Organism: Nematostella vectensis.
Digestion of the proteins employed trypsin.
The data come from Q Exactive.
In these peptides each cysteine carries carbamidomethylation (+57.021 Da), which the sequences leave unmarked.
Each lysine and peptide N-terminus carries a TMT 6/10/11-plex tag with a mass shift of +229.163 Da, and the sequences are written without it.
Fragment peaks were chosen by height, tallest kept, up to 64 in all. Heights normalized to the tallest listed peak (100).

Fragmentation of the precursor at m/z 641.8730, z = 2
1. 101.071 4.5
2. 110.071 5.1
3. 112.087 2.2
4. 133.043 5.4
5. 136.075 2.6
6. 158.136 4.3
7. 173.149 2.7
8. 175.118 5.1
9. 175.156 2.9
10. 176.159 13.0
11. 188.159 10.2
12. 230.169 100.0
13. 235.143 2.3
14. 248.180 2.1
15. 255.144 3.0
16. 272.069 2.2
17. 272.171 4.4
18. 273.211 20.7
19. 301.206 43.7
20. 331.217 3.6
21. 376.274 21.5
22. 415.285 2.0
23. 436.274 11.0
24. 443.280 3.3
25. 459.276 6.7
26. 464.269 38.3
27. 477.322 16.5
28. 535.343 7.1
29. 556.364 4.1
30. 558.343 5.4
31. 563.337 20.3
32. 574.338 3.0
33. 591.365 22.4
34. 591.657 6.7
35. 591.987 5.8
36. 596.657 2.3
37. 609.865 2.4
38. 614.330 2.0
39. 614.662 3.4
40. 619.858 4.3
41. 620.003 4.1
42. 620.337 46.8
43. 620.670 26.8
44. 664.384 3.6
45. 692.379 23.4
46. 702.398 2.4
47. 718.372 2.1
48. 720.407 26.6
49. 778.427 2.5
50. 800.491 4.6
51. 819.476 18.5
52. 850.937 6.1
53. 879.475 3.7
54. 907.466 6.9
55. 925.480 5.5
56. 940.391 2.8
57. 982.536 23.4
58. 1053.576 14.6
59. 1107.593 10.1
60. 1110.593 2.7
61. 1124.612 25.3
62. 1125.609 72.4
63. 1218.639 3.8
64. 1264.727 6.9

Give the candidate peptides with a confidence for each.
AYVENTK (confident)

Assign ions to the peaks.
- 136.08: Y immonium
- 230.17: cleaved tag
- 273.21: a1
- 301.21: b1
- 376.27: y1
- 436.27: a2
- 464.27: b2
- 477.32: y2
- 535.34: a3
- 563.34: b3
- 574.34: y3-NH3
- 591.37: y3
- 664.38: a4
- 692.38: b4
- 702.40: y4-H2O
- 720.41: y4
- 819.48: y5
- 879.48: a6
- 907.47: b6
- 982.54: y6

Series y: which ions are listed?
y1, y2, y3, y4, y5 and y6.

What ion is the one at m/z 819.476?
m/z 819.476 = y5; the last 5 residues (VENTK), charge 1+.

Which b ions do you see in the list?
b1, b2, b3, b4 and b6.